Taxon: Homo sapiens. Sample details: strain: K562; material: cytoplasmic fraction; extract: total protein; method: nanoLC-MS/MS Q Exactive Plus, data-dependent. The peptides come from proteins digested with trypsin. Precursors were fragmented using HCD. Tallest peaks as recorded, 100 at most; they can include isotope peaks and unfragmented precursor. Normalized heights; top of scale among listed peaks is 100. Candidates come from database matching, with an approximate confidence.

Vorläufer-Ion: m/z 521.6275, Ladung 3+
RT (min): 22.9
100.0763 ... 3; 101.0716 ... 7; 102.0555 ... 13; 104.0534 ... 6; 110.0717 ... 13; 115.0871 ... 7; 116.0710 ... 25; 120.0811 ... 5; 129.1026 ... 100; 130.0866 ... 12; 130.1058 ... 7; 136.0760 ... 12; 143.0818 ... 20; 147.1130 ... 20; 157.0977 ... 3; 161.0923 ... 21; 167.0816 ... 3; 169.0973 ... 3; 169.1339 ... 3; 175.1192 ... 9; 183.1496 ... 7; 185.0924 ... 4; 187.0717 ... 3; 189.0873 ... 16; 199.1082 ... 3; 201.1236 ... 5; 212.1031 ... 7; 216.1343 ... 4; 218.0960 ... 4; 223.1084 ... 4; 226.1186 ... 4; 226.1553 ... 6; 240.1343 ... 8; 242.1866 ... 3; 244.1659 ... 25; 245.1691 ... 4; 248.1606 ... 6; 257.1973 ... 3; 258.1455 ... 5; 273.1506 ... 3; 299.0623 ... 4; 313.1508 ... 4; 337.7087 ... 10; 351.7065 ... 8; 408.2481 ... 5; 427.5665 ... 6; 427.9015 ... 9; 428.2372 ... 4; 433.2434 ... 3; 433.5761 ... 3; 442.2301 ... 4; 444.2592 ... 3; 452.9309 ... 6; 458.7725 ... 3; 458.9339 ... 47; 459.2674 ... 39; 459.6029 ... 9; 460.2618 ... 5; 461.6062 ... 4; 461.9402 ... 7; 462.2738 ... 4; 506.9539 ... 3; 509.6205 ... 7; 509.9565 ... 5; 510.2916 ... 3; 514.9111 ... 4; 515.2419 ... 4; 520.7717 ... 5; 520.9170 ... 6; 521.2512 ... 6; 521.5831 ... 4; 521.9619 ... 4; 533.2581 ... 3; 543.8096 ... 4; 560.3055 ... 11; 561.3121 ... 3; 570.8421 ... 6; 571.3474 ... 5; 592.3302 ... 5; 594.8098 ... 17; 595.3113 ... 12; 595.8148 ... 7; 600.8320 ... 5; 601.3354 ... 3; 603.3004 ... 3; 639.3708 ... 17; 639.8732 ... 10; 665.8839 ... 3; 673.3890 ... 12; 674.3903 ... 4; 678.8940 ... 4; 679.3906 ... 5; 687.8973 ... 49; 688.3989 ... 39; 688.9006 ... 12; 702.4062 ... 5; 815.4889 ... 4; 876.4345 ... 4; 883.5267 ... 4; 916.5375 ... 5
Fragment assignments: 110.0717 is immonium H; 116.0710 is y2-NH3++; 129.1026 is y1-H2O; 130.0866 is y1-NH3; 130.1058 is y1-H2O isotope; 147.1130 is y1; 161.0923 is a2; 189.0873 is b2; 212.1031 is b4++; 248.1606 is y2; 258.1455 is a3; 313.1508 is int TPN; 442.2301 is y4-NH3; 458.9339 is y12+++; 459.2674 is y12+++ isotope; 459.6029 is y12+++ 2nd isotope; 543.8096 is b10-H2O++; 560.3055 is y5; 561.3121 is y5 isotope; 570.8421 is y10++; 571.3474 is y10++ isotope; 592.3302 is b11-H2O++; 639.3708 is y11++; 639.8732 is y11++ isotope; 673.3890 is y6; 674.3903 is y6 isotope; 678.8940 is y12-H2O++; 679.3906 is y12-NH3++; 687.8973 is y12++; 688.3989 is y12++ isotope; 688.9006 is y12++ 2nd isotope; 702.4062 is int PHRTPI; 883.5267 is y8
Rank 1: STPHRTPIITPNTK
Conf.: 99%
Modifications: none | Theoretical neutral mass: 1561.8576 Da | Explained intensity: 58% | From protein: Anillin (ANLN, Q9NQW6) | Position in protein: 392-405 | Species: Homo sapiens | Precursor neutral mass: 1561.861 Da | Stretches of unproven order: S1-T2, R5-T6, P7-I8, T10-N12